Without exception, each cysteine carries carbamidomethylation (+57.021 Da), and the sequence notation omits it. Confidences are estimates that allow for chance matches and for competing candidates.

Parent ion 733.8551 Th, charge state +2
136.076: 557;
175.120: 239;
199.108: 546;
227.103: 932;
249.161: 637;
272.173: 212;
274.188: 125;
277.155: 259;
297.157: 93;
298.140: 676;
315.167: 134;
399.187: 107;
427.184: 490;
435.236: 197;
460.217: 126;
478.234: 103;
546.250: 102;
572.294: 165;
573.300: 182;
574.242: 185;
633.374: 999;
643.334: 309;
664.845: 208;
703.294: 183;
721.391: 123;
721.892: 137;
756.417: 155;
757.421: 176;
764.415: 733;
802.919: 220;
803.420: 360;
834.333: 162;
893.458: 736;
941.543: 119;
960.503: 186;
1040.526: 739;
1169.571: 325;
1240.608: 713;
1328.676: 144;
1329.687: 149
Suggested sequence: PEAQ[Deamidated]FEMPYVVR 0.99
Modifications: deamidation on Q4; Formula: C67H99N15O20S; Monoisotopic mass: 1465.6912 Da; Precursor error: +3.1 ppm; Protein match: Protein arginine N-methyltransferase 5 (PRMT5, O14744); Residues: 494-505; Organism: Homo sapiens; Stretches of unproven order: P1-E2, P8-V10
Peaks accounted for:
633.374	y5
227.103	b2
1040.526	y8
893.458	y7
764.415	y6
1240.608	y10
298.140	b3
136.076	immonium Y
199.108	a2
427.184	b4
1169.571	y9
175.120	y1
703.294	b6
834.333	b7
274.188	y2
399.187	a4

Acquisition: Derived from Homo sapiens. The peptide ions were fragmented by HCD.